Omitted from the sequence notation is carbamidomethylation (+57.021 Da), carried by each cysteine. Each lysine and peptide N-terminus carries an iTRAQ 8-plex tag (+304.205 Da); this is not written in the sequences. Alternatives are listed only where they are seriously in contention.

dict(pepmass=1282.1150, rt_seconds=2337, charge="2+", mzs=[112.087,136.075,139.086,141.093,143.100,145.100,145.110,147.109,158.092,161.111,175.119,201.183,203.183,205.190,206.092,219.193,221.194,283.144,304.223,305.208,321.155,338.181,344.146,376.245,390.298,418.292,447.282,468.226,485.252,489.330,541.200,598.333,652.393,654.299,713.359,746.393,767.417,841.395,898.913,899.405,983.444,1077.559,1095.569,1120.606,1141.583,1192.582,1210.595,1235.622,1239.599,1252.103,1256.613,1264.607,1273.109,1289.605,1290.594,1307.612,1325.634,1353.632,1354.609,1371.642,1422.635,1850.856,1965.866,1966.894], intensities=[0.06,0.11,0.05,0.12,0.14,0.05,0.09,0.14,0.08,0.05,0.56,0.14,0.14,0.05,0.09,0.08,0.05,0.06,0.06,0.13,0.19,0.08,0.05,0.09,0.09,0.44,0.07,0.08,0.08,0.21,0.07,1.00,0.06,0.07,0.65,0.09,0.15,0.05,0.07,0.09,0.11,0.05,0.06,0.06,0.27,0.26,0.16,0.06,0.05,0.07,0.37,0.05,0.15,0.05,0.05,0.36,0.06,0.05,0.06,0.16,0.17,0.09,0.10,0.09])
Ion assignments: y1 +R 175.119; y2 +Y 338.181; y3 +F 485.252; y4 +L 598.333; y5 +D 713.359; y9 1141.583; y10 +D 1256.613; y11 +N[-17.0265] 1353.632; y14 2+ +GRD 841.395; y15 2+ +D 898.913; b1 +L 418.292; b2 +A 489.330; b3 +Y 652.393; b4 +D 767.417; b7 +DGR 1095.569; b8 +D 1210.595; b9 +N[-17.0265] 1307.612; b9 2+ 654.299; b10 +D 1422.635; b14 1850.856; b15 +D 1965.866; b15 2+ 983.444; y1-NH3 158.092; y2-NH3 321.155; y3-NH3 468.226; y10-NH3 1239.599; b7-H2O 1077.559; b8-H2O 1192.582; b9-H2O 1289.605; b9-NH3 1290.594; a1 390.298; precursor-H2O 2+ 1273.109; IDD internal 344.146; immonium R-NH3 112.087; immonium Y 136.075
Peptide matches:
1. LAYDDGRDN[-17.0265]DVTIDDLFYR (90%)
Formula: C106[13C]7H167N28[15N]O39 | Monoisotopic mass: 2562.2181 Da | Bond coverage: 14 of 18

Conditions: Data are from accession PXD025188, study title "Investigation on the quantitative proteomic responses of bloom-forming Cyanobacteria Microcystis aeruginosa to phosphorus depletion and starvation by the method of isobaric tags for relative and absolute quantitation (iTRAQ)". The sample was obtained from Microcystis aeruginosa. Experimental condition: strain: FACHB-905; material: cells; medium: BG-11 with varied phosphorus; time: 7 days; mixed conditions: phosphorus 5.4 mg/L (2 replicates), 0.054 mg/L (3 replicates), 0 mg/L (3 replicates); fraction: SCX fraction 9. Digestion: trypsin. Tandem mass spectra were obtained on Q Exactive HF by means of HCD fragmentation.